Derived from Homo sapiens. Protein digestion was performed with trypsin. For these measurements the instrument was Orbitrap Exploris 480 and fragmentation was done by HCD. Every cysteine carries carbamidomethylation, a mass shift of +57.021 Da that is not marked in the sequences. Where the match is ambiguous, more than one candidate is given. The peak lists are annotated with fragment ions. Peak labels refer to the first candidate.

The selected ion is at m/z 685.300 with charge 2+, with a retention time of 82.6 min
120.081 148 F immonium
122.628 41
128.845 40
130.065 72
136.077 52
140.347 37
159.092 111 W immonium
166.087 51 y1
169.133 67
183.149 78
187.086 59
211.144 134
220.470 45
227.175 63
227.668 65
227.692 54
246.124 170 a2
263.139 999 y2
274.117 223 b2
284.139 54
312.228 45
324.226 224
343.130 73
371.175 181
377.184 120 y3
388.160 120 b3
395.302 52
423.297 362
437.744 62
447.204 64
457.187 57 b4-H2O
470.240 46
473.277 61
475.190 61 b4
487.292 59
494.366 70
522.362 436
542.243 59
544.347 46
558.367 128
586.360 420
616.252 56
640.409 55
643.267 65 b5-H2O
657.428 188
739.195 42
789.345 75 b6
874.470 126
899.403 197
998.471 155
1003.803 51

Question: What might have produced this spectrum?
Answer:
- SWNSWQGFNPF	0.99

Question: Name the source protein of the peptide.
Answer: DnaJ homolog subfamily C member 3 (DNAJC3, Q13217), residues 481 to 491.